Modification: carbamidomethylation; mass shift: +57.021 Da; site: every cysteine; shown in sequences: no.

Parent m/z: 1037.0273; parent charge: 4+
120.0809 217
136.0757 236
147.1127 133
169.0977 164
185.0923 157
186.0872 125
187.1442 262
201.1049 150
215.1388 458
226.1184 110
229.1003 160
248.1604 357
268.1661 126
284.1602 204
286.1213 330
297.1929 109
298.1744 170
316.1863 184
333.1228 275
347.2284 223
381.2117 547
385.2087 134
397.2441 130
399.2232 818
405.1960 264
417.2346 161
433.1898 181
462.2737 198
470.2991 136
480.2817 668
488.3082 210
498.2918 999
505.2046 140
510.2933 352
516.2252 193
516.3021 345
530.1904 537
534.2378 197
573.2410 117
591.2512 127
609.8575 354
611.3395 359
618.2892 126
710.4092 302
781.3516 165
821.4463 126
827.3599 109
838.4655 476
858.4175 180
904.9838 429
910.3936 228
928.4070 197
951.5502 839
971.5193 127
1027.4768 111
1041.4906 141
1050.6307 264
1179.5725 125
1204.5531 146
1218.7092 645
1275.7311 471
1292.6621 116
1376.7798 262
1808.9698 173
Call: TLTTVPDMGEPSLTLYTAM(ox)GQIPMGFTGPAVLQVTYVTK
Certainty: 0.75
Alternatives: TLTTVPDM(ox)GEPSLTLYTAMGQIPMGFTGPAVLQVTYVTK [0.10]
Source protein: Uncharacterized protein (DPMN_097920, A0A9D4LBC7); Residues: 99-137; Observed mass: 4144.080 Da
Matched peaks (best match): 120.0809 immonium F; 136.0757 immonium Y; 147.1127 y1; 169.0977 int. PA; 185.0923 int. PS; 186.0872 int. GQ; 187.1442 a2; 201.1049 int. PM-CO; 215.1388 b2; 226.1184 int. GPA; 229.1003 int. PM; 248.1604 y2; 268.1661 int. PAV; 286.1213 int. PMG; 298.1744 b3-H2O; 316.1863 b3; 333.1228 int. M(ox)GQ; 347.2284 y3; 399.2232 b4-H2O; 417.2346 b4; 433.1898 int. PMGF; 488.3082 a5; 498.2918 b5-H2O; 510.2933 y4; 516.3021 b5; 530.1904 int. PDMGE; 534.2378 int. PMGFT; 609.8575 y11²⁺; 611.3395 y5; 710.4092 y6; 821.4463 y7-NH3; 838.4655 y7; 904.9838 y17²⁺; 951.5502 y8; 1027.4768 b10-H2O; 1218.7092 y11; 1275.7311 y12; 1376.7798 y13; 1808.9698 y17

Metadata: In terms of species, the sample is from Dreissena rostriformis bugensis. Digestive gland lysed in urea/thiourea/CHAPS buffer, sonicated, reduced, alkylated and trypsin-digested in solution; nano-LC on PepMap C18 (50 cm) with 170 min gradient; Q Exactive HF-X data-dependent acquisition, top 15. Proteolytic enzyme: trypsin. Note that the instrument was Q Exactive HF-X.